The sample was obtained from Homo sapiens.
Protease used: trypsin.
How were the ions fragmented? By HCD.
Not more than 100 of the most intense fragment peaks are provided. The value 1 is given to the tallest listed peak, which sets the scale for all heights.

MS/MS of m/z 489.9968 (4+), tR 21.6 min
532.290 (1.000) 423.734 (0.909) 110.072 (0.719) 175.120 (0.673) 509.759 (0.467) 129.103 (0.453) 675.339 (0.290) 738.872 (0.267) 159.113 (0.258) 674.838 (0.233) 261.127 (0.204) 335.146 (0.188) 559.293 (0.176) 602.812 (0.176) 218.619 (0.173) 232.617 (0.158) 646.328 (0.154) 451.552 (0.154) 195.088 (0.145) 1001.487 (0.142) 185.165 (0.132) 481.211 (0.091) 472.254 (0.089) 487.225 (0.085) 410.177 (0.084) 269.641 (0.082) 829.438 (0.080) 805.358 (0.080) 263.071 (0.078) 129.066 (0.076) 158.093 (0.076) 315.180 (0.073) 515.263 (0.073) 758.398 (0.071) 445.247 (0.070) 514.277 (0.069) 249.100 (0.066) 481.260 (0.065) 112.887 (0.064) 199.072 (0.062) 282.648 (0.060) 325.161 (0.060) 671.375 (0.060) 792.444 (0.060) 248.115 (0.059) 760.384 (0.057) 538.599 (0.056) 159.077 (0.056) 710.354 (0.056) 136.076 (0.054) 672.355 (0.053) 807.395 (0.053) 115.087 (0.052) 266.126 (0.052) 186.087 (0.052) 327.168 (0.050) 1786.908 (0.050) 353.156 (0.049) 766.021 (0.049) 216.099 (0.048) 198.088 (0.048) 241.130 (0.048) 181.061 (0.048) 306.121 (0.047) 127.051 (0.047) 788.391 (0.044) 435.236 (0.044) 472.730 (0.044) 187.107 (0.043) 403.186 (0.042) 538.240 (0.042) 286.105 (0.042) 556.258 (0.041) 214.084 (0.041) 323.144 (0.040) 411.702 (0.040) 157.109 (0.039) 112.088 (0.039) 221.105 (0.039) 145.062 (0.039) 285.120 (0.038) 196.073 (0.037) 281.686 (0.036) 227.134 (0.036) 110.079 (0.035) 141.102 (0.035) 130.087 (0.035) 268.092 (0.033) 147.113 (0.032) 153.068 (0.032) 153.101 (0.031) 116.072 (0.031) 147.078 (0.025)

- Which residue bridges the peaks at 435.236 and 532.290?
  The match is proline (P): gap 97.054, residue mass 97.053.

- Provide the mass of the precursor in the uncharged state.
  M = (m/z − 1.00728) × 4 = 1955.958 Da.

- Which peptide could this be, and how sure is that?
  KSQHGAGSSVGDASRPPYR
Chance of being right: 0.99

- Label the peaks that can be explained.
    175.120 y1
  435.236 y3
  532.290 y4
  423.734 y7^2
  509.759 y9^2
  559.293 y10^2
  602.812 y11^2
  646.328 y12^2
  674.838 y13^2
  710.354 y14^2
  738.872 y15^2
  807.395 y16^2
  538.599 y16^3
  241.130 b4^2
  269.641 b5^2
  556.258 b12^2
  157.109 y1-H2O
  158.093 y1-NH3
  514.277 y4-H2O
  515.263 y4-NH3
  758.398 y6-NH3
  829.438 y7-NH3
  472.730 y8-NH3^2
  1001.487 y9-NH3
  327.168 b3-NH3
  232.617 b4-NH3^2
  261.127 b5-NH3^2
  325.161 b7-NH3^2
  411.702 b9-H2O^2
  127.051 internal GS-H2O
  129.066 internal GA
  145.062 internal GS
  159.077 internal AS
  159.113 internal SV-CO
  186.087 internal GAG
  187.107 internal SV
  195.088 internal HG
  198.088 internal SQ-H2O
  216.099 internal SQ
  266.126 internal QH
  315.180 internal ASR
  335.146 internal SQH-H2O
  353.156 internal SQH
  410.177 internal SQHG
  110.072 immonium H
  112.088 immonium R-NH3
  136.076 immonium Y
  675.339 y13^2 13C